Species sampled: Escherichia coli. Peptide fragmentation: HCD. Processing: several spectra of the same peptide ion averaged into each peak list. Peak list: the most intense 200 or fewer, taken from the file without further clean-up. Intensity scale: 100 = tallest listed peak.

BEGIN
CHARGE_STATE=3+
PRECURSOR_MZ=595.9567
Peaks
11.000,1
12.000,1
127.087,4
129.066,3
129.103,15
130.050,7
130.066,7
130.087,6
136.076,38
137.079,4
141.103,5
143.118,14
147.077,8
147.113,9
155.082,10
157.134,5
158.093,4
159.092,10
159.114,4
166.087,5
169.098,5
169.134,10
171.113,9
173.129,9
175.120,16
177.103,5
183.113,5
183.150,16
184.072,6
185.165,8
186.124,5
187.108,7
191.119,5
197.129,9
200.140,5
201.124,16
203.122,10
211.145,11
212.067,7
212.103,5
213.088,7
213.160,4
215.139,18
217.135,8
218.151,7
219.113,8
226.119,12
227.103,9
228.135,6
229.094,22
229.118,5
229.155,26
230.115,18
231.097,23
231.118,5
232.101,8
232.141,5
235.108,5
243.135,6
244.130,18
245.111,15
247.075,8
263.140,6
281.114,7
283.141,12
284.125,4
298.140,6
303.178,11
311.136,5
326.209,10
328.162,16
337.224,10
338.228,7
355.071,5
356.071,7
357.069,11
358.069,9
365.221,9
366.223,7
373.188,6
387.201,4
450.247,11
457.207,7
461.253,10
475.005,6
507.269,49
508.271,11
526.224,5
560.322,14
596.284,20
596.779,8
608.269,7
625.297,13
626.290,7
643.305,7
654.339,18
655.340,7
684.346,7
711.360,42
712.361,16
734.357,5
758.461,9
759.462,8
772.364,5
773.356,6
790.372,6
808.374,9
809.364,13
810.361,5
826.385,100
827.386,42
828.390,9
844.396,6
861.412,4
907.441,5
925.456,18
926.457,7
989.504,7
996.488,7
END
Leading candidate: NNVESVFAVN[Deamidated]GFGFAGR
Conf.: 0.99
Other candidates: none in contention
Mods: deamidation on N10; Calculated mass: 1784.8482 Da; Share of listed intensity explained: 40%; Species: Escherichia coli
Peak annotations: 175.12 (y1) | 232.14 (y2) | 303.18 (y3) | 450.25 (y4) | 507.27 (y5) | 654.34 (y6) | 711.36 (y7) | 826.39 (y8) | 925.46 (y9) | 996.49 (y10) | 229.09 (b2) | 328.16 (b3) | 457.21 (b4) | 643.31 (b6) | 790.37 (b7) | 861.41 (b8) | 158.09 (y1-NH3) | 809.36 (y8-NH3) | 212.07 (b2-NH3) | 311.14 (b3-NH3) | 526.22 (b5-H2O) | 625.30 (b6-H2O) | 772.36 (b7-H2O) | 773.36 (b7-NH3) | 508.27 (y5 M+1) | 626.29 (b6-H2O M+1) | 655.34 (y6 M+1) | 712.36 (y7 M+1) | 810.36 (y8-NH3 M+1) | 827.39 (y8 M+1) | 828.39 (y8 M+2) | 926.46 (y9 M+1)